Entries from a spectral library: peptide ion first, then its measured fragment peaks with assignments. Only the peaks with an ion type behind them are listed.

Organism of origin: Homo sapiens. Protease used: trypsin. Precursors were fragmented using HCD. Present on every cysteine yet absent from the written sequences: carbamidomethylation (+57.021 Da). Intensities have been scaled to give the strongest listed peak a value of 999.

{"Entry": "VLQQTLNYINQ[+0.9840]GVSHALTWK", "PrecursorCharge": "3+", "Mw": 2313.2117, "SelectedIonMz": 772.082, "msms": [[1517.764,163,"y13"],[1354.712,438,"y12"],[1241.630,999,"y11"],[1127.586,332,"y10"],[1051.535,182,"y18 2+"],[1043.025,650,"y18-NH3 2+"],[998.541,539,"y9"],[988.005,482,"y17 2+ isotope"],[987.506,342,"y17 2+"],[978.997,548,"y17-NH3 2+"],[978.494,180,"y17-H2O 2+"],[941.518,151,"y8"],[923.479,532,"y16 2+"],[872.954,337,"y15 2+"],[842.452,601,"y7"],[816.411,641,"y14 2+"],[807.906,173,"y14-NH3 2+"],[759.390,345,"y13 2+"],[755.425,179,"y6"],[677.859,279,"y12 2+"],[621.319,317,"y11 2+"],[618.362,206,"y5"],[547.324,202,"y4"],[499.773,146,"y9 2+"],[492.246,153,"int TLNY"],[434.241,348,"y3"],[391.197,251,"int LNY"],[341.217,357,"b3"],[333.191,290,"y2"],[329.180,186,"int TLN"],[257.124,268,"int QQ"],[242.150,317,"int LQ"],[228.135,165,"int LN"],[213.160,429,"b2"],[185.165,953,"a2"]]}
How sure: very likely
Also possible: VLQQTLNYIN[+0.9840]QGVSHALTWK [long shot]

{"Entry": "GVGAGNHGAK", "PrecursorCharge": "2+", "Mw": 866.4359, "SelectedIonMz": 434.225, "msms": [[721.336,13,"b9"],[711.352,586,"y8"],[694.328,58,"y8-NH3"],[693.343,43,"a9"],[654.328,50,"y7"],[583.295,140,"y6"],[526.277,15,"y5"],[412.230,40,"y4"],[405.713,36,"y9 2+"],[356.179,275,"y8 2+"],[327.668,48,"y7 2+"],[292.149,28,"y6 2+"],[285.156,14,"b4"],[275.170,42,"y3"],[257.160,29,"y3-H2O"],[218.149,13,"y2"],[214.118,107,"b3"],[186.087,13,"int GAG"],[157.097,249,"b2"],[147.112,66,"y1"],[130.086,29,"y1-NH3"],[129.102,999,"a2"],[129.066,29,"int GA"],[110.071,35,"immonium H"],[101.071,35,"int GA-CO"]]}
How sure: near certain